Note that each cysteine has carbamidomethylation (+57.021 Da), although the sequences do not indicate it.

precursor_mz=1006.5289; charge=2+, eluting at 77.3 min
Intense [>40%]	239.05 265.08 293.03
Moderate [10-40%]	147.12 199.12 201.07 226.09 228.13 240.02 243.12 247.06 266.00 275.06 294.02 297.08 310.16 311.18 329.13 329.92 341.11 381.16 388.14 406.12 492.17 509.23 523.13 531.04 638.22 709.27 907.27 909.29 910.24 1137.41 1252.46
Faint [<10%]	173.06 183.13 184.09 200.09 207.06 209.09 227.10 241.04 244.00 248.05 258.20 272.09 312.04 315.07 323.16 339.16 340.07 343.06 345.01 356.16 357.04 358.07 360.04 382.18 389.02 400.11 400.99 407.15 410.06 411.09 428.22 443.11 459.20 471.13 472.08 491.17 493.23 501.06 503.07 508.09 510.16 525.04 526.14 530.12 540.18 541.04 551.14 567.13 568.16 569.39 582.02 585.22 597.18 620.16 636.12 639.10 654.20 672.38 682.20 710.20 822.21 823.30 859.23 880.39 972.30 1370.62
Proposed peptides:
- EYLLNKDNLSLAEQAYK | 99%
Calculated mass: 2011.0262 Da
Bonds covered: 9 of 16
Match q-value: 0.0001
Precursor neutral mass: 2011.043 Da
Peak labels: 147.12 (y1), 265.08 (a2), 275.06 (b2-H2O), 293.03 (b2), 310.16 (y2), 381.16 (y3), 382.18 (y3 M+1), 388.14 (b3-H2O), 406.12 (b3), 491.17 (y4-H2O or a4), 492.17 (y4-NH3), 509.23 (y4), 620.16 (y5-H2O), 638.22 (y5), 639.10 (y5 M+1), 709.27 (y6), 909.29 (y8)

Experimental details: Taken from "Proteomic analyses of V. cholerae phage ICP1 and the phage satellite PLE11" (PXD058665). The study covers Vibrio cholerae O1 biovar El Tor str. N16961 and Vibrio phage ICP1_2006_E. The proteins had been digested by trypsin. Fragmentation was carried out by HCD, with Orbitrap Fusion Lumos as the instrument. Fragment m/z values are accurate only to about 0.5.